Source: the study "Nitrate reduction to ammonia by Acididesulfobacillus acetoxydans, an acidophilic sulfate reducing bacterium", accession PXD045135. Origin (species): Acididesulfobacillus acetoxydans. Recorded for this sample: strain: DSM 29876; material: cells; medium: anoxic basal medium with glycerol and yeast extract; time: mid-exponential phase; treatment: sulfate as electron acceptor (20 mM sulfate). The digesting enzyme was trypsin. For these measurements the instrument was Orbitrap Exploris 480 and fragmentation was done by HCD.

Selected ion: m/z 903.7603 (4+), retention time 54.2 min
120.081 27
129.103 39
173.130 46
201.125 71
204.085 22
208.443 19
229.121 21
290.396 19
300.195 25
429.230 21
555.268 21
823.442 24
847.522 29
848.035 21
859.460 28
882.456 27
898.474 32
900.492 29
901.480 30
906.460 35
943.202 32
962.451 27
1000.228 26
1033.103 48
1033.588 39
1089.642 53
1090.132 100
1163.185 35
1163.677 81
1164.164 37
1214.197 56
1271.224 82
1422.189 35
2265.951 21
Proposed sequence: SIVESVTADGLNTFLEENPAVAKKVLEKALQAAR (confidence 0.60)
Precursor neutral mass: 3611.012 Da
Annotation: 120.08 imm F, 173.13 a2, 201.13 b2, 300.20 b3, 1033.10 y19++, 1089.64 y20++, 1163.19 y21++, 1163.68 y21++ isotope